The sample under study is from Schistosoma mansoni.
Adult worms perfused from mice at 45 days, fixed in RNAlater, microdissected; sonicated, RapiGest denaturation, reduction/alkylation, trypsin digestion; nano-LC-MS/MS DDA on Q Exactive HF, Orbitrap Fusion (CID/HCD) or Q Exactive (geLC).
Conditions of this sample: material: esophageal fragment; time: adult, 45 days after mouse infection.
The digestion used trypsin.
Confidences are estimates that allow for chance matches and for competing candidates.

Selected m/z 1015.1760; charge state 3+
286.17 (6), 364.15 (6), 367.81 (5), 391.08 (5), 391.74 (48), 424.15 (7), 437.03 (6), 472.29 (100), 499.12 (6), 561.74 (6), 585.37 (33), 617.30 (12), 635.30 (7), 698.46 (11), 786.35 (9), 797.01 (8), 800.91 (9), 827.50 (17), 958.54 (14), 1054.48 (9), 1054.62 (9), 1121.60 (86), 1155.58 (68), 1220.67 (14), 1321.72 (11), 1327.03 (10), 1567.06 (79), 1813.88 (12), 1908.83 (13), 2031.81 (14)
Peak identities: 472.29 is y4, 585.37 is y5 +L, 698.46 is y6 +I, 827.50 is y7 +E, 958.54 is y8 +M, 1121.60 is y9 +Y, 1220.67 is y10 +V, 1321.72 is y11 +T, 1813.88 is y16, 1155.58 is y21(2+), 635.30 is b6, 617.30 is b6-18, 364.15 is internal YEA
Likeliest peptide: TGIYEAVATNPLGSC[Carbamidomethyl]STTVYMEILPSIR, 90%
PTMs: carbamidomethylation on C15
Formula: C133H215N33O44S2
Calculated mass: 3042.5042 Da
Intensity explained: 61%
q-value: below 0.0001
Measured neutral mass: 3042.506 Da
Order not shown by the fragments: T1-A6, A8-L12, G13-T17, P25-R28